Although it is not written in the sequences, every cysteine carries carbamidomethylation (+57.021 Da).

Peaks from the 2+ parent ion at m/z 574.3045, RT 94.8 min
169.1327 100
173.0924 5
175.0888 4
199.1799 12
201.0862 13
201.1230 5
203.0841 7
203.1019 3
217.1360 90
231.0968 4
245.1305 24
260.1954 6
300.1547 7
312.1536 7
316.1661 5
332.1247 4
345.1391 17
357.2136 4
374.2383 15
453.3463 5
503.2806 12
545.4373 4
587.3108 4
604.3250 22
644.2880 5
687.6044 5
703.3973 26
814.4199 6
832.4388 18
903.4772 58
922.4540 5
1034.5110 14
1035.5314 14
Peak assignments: internal-AE-CO = 173.0924, internal-MA-CO = 175.0888, internal-AE = 201.0862, internal-VT = 201.1230, internal-MA = 203.0841, internal-TE-CO = 203.1019, a2 = 217.1360, internal-TE = 231.0968, b2 = 245.1305, y2 = 260.1954, internal-AEV = 300.1547, b3 = 316.1661, internal-MAE = 332.1247, internal-TEN = 345.1391, y3-NH3 = 357.2136, y3 = 374.2383, y4 = 503.2806, y5 = 604.3250, y6 = 703.3973, y7-H2O = 814.4199, y7 = 832.4388, y8 = 903.4772, y9 = 1034.5110
Matches:
1) IMAEVTENLK - 0.99
Modified residues: none
Monoisotopic mass: 1146.5955 Da
Intensity explained: 70%
Bond coverage: 8 of 9
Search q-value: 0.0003
Neutral mass: 1146.594 Da
Stretches of unproven order: L9-K10

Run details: Sample details: organism: Trichodesmium; material: colonies of mixed morphology; setting: open ocean surface, subtropical Atlantic; extract: SDS protein extract, tryptic digest. The protease here was trypsin. The experiment used Q Exactive HF as its mass spectrometer.